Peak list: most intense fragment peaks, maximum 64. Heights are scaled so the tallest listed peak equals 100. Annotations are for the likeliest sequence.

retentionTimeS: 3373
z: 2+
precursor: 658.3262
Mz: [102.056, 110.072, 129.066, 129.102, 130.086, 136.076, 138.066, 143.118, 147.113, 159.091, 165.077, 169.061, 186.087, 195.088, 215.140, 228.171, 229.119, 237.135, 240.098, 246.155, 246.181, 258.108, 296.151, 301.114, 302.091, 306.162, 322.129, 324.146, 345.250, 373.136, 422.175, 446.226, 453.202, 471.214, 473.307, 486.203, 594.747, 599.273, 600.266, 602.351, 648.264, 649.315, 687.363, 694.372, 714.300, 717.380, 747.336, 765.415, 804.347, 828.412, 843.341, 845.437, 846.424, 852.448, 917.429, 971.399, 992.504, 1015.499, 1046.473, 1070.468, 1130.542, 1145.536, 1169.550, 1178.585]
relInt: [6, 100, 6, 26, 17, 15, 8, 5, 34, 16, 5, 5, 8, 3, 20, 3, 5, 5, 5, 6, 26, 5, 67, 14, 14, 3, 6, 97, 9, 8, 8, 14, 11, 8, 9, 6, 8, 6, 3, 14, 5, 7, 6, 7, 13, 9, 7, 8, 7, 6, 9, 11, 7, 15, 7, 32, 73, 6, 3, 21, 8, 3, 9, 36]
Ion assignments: y1 +K = 147.113, y2 +V = 246.181, y3 +V = 345.250, y4 +Q = 473.307, y5 +E = 602.351, y6 +D = 717.380, y7 +Q = 845.437, y8 +F = 992.504, y9 +W = 1178.585, b2 +HW = 324.146, b3 +F = 471.214, b4 +Q = 599.273, b5 +D = 714.300, b6 +E = 843.341, b6^2 = 422.175, b7 +Q = 971.399, b7^2 = 486.203, b8 +V = 1070.468, y1-H2O = 129.102, y1-NH3 = 130.086, y2-H2O = 228.171, y7-NH3 = 828.412, b3-H2O = 453.202, a2 = 296.151, precursor-H2O^2 = 649.315, internal EQ-H2O = 240.098, internal EQ = 258.108, internal QDE = 373.136, immonium E = 102.056, immonium H = 110.072, immonium W = 159.091
Possible peptides: {"HWFQDEQVVK": "99%"}
Mods: none | Molecular formula: C61H86N16O17 | Theoretical neutral mass: 1314.6357 Da | Bond coverage: 9 of 9 | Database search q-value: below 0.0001 | Residues whose order the peaks leave open: none
Likely co-fragmented peptide: ANDYSAAVDVYK [z=2] - b2 = 186.087, b3 = 301.114, y6 = 694.372, y7 = 765.415, y8 = 852.448, y10 = 1130.542

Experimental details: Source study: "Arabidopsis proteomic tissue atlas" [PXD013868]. The sample originates from Arabidopsis thaliana. Sample conditions: strain: Columbia-0; genotype: wild type. For digestion, trypsin was used. Instrument: Q Exactive HF; fragmentation: HCD.